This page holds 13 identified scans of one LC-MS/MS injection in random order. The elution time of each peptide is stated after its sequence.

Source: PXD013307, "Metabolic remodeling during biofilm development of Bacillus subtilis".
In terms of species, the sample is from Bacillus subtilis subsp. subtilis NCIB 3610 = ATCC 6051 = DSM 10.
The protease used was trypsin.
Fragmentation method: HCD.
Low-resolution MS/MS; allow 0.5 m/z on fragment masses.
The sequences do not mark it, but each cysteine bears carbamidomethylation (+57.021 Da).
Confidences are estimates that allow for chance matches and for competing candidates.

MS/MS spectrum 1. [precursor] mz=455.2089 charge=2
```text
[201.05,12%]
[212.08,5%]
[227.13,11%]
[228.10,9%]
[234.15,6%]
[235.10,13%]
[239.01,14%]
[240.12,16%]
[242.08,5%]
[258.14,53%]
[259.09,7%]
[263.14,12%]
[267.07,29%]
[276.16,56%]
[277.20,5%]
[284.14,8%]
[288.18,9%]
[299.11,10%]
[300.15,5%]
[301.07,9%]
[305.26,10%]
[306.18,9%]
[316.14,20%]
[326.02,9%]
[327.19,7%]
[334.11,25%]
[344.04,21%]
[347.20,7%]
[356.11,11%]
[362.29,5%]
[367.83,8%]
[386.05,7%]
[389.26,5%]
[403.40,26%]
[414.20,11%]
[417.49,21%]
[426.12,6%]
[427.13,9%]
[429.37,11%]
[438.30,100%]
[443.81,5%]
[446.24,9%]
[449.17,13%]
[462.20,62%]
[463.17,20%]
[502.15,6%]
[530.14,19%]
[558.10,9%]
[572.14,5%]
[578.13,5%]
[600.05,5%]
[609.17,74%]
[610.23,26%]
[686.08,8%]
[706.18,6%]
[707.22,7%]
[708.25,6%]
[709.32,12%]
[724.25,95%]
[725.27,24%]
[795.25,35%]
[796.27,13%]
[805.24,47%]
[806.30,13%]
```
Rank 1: NADFWEK 0.98
Fragment assignments:
276.16: y2
462.20: y3
609.17: y4
305.26: y4^2
724.25: y5
795.25: y6
301.07: b3
706.18: y5-H2O
707.22: y5-NH3
446.24: prec-H2O^2
463.17: y3 13C
610.23: y4 13C
725.27: y5 13C
796.27: y6 13C
Retention time: 30.4 min

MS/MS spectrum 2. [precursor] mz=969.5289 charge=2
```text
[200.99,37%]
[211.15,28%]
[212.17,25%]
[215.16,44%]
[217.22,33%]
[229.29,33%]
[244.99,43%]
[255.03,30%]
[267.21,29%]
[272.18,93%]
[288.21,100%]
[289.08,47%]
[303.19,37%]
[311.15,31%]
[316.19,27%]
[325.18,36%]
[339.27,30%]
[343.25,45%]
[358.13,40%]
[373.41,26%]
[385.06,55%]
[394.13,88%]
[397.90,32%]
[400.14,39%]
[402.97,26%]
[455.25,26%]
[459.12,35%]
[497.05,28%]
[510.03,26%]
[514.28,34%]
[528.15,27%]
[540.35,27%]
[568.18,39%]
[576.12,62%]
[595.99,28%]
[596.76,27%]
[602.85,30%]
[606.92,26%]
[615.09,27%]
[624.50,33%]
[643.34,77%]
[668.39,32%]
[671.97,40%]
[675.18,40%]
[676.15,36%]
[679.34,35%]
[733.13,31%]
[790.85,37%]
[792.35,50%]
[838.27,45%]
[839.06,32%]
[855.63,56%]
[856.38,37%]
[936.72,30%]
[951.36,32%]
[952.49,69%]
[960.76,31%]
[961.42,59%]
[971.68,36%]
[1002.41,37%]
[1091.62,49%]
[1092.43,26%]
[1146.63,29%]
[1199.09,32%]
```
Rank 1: VEREEPVYFLLYKPR 0.99
Fragment assignments:
272.18: y2
400.14: y3
936.72: y7
855.63: y13^2
385.06: b3
514.28: b4
643.34: b5
1002.41: b8
211.15: b2-H2O
497.05: b4-NH3
200.99: a2
615.09: a5
960.76: prec-H2O^2
Retention time: 44.2 min

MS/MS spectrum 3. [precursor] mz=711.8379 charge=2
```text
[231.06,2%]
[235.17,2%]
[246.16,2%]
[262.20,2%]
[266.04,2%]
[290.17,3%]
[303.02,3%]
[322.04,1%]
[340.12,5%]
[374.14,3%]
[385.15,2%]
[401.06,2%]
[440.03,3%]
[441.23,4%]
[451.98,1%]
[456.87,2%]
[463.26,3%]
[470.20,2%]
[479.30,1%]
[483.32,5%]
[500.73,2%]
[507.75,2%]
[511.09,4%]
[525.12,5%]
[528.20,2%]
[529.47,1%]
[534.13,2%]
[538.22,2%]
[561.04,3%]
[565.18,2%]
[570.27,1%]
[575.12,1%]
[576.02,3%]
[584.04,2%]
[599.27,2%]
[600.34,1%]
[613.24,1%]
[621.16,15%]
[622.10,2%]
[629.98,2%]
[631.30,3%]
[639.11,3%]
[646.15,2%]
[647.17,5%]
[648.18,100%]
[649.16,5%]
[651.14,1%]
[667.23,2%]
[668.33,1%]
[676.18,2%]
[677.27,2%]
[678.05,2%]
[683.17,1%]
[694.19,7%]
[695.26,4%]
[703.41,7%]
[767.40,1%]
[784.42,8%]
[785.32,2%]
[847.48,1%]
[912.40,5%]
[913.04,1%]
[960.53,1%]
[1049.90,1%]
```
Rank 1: GMNAHQHALNSSR 0.99
Fragment assignments:
463.26: y4
647.17: y6
784.42: y7
912.40: y8
303.02: b3
374.14: b4
511.09: b5
639.11: b6
621.16: b6-H2O
785.32: y7 13C
Retention time: 16.5 min

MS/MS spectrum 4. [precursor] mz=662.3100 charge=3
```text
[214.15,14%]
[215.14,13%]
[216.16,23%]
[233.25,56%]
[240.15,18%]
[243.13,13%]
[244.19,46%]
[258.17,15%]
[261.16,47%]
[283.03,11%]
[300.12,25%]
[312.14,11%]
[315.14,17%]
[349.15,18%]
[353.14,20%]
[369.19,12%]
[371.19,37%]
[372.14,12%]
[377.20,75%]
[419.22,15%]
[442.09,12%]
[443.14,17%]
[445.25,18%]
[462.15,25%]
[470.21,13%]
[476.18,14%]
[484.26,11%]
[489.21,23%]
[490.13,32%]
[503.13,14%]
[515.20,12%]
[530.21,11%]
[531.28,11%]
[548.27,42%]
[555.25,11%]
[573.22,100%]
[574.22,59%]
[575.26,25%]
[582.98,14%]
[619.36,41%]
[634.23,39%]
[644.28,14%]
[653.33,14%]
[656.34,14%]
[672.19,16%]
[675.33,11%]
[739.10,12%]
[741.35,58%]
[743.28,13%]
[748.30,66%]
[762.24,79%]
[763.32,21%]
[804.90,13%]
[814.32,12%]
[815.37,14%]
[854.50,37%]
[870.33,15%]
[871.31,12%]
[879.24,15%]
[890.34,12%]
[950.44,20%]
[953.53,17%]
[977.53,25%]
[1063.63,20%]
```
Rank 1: [-17.0265]-QQHIEEMESKVDEMIR 0.99
Fragment assignments:
419.22: y3
548.27: y4
762.24: y6
890.34: y7
977.53: y8
489.21: y8^2
804.90: y13^2
240.15: b2
377.20: b3
490.13: b4
879.24: b7
530.21: y4-H2O
349.15: a3
619.36: b5 or y10^2
748.30: b6 or y12^2
656.34: prec-H2O^3
763.32: y6 13C
Retention time: 43.1 min

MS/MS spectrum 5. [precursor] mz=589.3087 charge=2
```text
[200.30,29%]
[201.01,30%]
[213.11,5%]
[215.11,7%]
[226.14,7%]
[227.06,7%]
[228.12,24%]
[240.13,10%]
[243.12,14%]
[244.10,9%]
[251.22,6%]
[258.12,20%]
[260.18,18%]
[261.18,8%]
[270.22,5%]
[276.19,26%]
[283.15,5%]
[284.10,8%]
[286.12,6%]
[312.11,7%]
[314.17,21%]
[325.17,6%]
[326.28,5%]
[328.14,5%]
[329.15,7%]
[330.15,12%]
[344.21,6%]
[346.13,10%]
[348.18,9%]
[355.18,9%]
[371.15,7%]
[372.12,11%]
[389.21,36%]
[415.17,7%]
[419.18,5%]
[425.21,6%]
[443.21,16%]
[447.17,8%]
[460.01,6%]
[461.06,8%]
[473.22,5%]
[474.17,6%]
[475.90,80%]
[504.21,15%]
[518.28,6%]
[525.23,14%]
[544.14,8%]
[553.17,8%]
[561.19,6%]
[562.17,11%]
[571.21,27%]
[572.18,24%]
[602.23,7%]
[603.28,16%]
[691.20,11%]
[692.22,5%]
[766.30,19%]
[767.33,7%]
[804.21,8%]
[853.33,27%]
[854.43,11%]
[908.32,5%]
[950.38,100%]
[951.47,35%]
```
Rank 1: NLPSYVDELK 0.99
Fragment assignments:
260.18: y2
389.21: y3
504.21: y4
603.28: y5
766.30: y6
853.33: y7
950.38: y8
475.90: y8^2
228.12: b2
325.17: b3
243.12: y2-NH3
371.15: y3-H2O
372.12: y3-NH3
767.33: y6 13C
854.43: y7 13C
951.47: y8 13C
Retention time: 38.6 min

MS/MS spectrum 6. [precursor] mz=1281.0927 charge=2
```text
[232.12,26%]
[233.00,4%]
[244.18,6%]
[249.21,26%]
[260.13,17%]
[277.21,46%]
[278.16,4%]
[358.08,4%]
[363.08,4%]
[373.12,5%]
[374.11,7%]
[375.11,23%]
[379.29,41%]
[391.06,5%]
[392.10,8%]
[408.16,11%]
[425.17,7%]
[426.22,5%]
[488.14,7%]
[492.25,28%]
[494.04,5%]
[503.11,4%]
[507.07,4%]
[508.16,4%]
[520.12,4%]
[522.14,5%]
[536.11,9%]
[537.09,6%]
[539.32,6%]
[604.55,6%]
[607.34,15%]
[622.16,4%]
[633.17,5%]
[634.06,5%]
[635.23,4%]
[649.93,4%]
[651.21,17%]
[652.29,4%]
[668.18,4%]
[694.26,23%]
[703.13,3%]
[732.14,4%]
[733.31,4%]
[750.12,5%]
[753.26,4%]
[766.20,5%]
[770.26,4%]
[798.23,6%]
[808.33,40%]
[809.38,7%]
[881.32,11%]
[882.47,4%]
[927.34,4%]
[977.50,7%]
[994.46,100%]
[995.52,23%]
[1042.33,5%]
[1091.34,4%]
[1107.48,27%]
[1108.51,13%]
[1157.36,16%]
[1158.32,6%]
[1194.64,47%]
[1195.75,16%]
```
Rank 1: YLMQDFEDDPLSIWNSDIFGR 0.99
Fragment assignments:
232.12: y2
379.29: y3
492.25: y4
607.34: y5
694.26: y6
808.33: y7
994.46: y8
1107.48: y9
1194.64: y10
277.21: b2
408.16: b3
536.11: b4
651.21: b5
798.23: b6
927.34: b7
1042.33: b8
1157.36: b9
977.50: y8-NH3
260.13: b2-NH3
633.17: b5-H2O
249.21: a2
770.26: a6
652.29: b5 13C
809.38: y7 13C
995.52: y8 13C
1108.51: y9 13C
1158.32: b9 13C
1195.75: y10 13C
Retention time: 69.8 min

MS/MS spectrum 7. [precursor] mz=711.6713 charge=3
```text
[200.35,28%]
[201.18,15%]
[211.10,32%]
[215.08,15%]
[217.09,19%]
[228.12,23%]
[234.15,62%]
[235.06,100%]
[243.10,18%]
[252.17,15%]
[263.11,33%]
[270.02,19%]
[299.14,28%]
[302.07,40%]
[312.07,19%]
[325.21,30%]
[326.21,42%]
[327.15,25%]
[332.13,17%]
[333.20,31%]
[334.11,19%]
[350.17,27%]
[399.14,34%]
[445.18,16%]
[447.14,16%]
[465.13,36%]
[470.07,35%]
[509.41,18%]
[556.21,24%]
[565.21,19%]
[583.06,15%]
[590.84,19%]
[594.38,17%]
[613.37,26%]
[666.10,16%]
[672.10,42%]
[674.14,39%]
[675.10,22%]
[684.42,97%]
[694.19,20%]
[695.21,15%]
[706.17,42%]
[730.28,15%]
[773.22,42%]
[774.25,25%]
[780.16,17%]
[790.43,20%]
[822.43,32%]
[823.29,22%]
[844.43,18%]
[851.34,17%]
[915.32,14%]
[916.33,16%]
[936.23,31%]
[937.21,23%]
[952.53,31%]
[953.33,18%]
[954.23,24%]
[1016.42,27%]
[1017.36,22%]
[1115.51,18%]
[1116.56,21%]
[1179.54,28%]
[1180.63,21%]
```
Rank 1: QVDFSDVYYTANHM[+15.9949]IVSK 0.99
Fragment assignments:
234.15: y2
333.20: y3
730.28: y6
844.43: y7
915.32: y8
1016.42: y9
1179.54: y10
672.10: y11^2
822.43: y14^2
228.12: b2
954.23: b8
217.09: y2-NH3
211.10: b2-NH3
325.21: b3-H2O
1017.36: y9 13C
1180.63: y10 13C
Retention time: 41.2 min

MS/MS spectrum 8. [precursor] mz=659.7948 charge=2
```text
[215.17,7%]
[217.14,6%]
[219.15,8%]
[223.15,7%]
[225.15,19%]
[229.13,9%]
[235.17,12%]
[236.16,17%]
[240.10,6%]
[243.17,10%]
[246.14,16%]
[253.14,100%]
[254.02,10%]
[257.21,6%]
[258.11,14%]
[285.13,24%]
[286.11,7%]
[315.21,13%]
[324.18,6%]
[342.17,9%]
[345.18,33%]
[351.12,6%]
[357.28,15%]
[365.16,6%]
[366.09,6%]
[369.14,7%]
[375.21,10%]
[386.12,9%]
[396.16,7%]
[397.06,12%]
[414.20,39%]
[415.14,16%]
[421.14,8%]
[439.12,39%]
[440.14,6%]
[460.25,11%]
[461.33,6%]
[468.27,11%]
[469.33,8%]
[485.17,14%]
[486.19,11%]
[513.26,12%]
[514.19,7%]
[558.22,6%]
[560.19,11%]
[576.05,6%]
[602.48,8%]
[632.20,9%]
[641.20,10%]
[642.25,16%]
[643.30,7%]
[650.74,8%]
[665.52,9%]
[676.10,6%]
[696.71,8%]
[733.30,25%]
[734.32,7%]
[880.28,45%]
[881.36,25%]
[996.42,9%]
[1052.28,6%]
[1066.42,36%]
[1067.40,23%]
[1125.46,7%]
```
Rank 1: DHWFGTDDLGR 0.99
Fragment assignments:
345.18: y3
460.25: y4
733.30: y7
880.28: y8
1066.42: y9
602.48: y10^2
253.14: b2
439.12: b3
215.17: y2-NH3
235.17: b2-H2O
421.14: b3-H2O
225.15: a2
650.74: prec-H2O^2
440.14: b3 13C
734.32: y7 13C
881.36: y8 13C
1067.40: y9 13C
Retention time: 35.8 min

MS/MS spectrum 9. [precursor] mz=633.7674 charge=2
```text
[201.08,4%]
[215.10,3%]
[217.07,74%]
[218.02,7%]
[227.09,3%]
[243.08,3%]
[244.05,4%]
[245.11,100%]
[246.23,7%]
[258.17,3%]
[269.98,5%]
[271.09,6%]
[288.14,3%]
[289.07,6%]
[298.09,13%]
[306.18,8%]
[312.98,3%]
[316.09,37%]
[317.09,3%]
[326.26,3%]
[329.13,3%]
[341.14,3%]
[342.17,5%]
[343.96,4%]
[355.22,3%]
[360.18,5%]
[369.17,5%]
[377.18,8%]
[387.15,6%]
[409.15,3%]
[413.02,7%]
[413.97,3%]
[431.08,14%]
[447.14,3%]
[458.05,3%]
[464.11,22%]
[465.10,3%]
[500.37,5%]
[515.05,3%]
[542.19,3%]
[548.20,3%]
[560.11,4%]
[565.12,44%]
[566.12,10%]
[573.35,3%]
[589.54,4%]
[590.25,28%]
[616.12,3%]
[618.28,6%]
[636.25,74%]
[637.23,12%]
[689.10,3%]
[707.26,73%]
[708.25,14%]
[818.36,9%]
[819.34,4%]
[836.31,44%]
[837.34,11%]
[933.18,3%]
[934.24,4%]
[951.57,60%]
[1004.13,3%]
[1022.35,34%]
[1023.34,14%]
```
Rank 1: DEADEAATSAMR 0.99
Fragment assignments:
306.18: y2
377.18: y3
464.11: y4
565.12: y5
636.25: y6
707.26: y7
836.31: y8
951.57: y9
1022.35: y10
245.11: b2
316.09: b3
431.08: b4
560.11: b5
289.07: y2-NH3
360.18: y3-NH3
447.14: y4-NH3
548.20: y5-NH3
618.28: y6-H2O
818.36: y8-H2O
227.09: b2-H2O
298.09: b3-H2O
413.02: b4-H2O
542.19: b5-H2O
217.07: a2
465.10: y4 13C
566.12: y5 13C
637.23: y6 13C
708.25: y7 13C
837.34: y8 13C
1023.34: y10 13C
Retention time: 22.4 min

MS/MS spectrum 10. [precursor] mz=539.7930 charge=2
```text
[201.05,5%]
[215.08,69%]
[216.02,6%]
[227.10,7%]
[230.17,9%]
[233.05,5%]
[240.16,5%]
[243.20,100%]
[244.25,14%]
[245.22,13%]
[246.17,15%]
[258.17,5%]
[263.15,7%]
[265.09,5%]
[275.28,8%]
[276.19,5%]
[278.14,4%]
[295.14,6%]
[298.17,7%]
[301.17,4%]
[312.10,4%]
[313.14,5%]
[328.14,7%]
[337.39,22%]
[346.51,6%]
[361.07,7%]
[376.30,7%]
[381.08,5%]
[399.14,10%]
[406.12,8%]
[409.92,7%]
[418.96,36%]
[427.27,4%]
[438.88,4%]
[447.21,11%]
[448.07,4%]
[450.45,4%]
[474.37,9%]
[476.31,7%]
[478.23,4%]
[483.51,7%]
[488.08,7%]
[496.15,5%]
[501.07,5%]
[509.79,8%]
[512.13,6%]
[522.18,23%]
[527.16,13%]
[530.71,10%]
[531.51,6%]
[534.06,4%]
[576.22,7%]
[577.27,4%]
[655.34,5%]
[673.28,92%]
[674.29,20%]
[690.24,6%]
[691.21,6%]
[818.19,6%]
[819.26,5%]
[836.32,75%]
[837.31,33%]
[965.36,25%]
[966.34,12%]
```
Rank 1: IEYPEATKK 0.99
Fragment assignments:
275.28: y2
376.30: y3
447.21: y4
576.22: y5
673.28: y6
337.39: y6^2
836.32: y7
418.96: y7^2
965.36: y8
243.20: b2
406.12: b3
258.17: y2-NH3
655.34: y6-H2O
474.37: y8-H2O^2
215.08: a2
530.71: prec-H2O^2
448.07: y4 13C
674.29: y6 13C
837.31: y7 13C
966.34: y8 13C
Retention time: 20.1 min

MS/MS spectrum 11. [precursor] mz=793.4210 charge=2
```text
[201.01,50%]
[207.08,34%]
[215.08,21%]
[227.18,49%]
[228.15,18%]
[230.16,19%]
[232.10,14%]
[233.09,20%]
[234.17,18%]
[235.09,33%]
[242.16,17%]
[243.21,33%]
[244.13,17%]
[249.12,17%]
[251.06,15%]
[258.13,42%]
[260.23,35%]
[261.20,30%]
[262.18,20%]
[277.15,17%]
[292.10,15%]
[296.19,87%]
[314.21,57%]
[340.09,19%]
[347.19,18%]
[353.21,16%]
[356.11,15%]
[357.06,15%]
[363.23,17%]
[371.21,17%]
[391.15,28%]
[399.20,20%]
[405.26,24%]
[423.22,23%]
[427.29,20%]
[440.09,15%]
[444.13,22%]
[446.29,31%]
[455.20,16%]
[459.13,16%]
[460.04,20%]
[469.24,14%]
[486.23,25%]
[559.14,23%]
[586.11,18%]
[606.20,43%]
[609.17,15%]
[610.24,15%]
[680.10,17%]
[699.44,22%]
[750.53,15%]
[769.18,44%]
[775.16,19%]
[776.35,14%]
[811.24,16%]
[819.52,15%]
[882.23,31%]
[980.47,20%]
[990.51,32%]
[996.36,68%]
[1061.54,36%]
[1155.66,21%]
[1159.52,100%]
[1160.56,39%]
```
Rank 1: ISILYNLYCGELK 0.99
Fragment assignments:
260.23: y2
446.29: y4
606.20: y5
769.18: y6
882.23: y7
996.36: y8
1159.52: y9
201.01: b2
314.21: b3
427.29: b4
980.47: b8
242.16: y2-H2O
371.21: y3-H2O
296.19: b3-H2O
399.20: a4
1160.56: y9 13C
Retention time: 53.1 min

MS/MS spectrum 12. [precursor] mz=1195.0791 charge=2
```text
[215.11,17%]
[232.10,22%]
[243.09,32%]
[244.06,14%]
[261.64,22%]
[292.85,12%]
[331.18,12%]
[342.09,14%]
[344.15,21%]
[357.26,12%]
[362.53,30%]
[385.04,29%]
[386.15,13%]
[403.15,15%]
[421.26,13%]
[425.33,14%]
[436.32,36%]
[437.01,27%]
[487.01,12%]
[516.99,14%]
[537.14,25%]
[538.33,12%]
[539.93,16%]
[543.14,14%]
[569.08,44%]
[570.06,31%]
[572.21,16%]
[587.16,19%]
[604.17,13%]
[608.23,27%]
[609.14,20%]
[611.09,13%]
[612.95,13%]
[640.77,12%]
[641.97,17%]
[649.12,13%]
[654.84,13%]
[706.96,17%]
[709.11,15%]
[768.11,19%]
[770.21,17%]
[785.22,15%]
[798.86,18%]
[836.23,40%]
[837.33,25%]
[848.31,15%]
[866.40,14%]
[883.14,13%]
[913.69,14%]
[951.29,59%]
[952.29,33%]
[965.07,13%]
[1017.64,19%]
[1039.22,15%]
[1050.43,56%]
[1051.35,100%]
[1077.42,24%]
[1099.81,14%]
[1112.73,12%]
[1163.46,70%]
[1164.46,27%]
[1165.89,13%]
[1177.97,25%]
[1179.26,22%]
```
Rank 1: ELCTTYDVLMIVDEVATGFGR 0.99
Fragment assignments:
232.10: y2
436.32: y4
537.14: y5
608.23: y6
836.23: y8
951.29: y9
1050.43: y10
1163.46: y11
243.09: b2
403.15: b3
768.11: b6
883.14: b7
385.04: b3-H2O
587.16: b5-H2O
1077.42: b9-H2O
215.11: a2 or y2-NH3
837.33: y8 13C
952.29: y9 13C
1164.46: y11 13C
Retention time: 78.9 min

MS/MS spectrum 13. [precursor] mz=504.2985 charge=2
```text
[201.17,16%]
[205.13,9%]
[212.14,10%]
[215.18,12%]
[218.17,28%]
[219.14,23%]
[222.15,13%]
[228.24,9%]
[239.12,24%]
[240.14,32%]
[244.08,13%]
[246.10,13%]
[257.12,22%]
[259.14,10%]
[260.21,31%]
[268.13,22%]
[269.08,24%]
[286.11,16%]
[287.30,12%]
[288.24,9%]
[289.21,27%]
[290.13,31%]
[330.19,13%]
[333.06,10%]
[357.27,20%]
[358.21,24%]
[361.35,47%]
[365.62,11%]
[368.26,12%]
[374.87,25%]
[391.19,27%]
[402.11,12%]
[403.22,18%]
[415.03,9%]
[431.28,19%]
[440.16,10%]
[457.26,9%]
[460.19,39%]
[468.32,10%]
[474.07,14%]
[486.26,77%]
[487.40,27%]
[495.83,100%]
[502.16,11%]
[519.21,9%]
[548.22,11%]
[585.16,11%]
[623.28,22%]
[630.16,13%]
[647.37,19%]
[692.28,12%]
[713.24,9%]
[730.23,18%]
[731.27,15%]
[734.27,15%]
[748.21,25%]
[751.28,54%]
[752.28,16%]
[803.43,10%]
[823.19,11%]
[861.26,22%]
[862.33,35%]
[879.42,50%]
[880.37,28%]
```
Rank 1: KQQYVTIK 0.99
Fragment assignments:
260.21: y2
361.35: y3
460.19: y4
623.28: y5
751.28: y6
879.42: y7
257.12: b2
548.22: b4
647.37: b5
748.21: b6
239.12: b2-H2O
240.14: b2-NH3
630.16: b5-NH3
730.23: b6-H2O
357.27: a3
752.28: y6 13C
880.37: y7 13C
Retention time: 21.1 min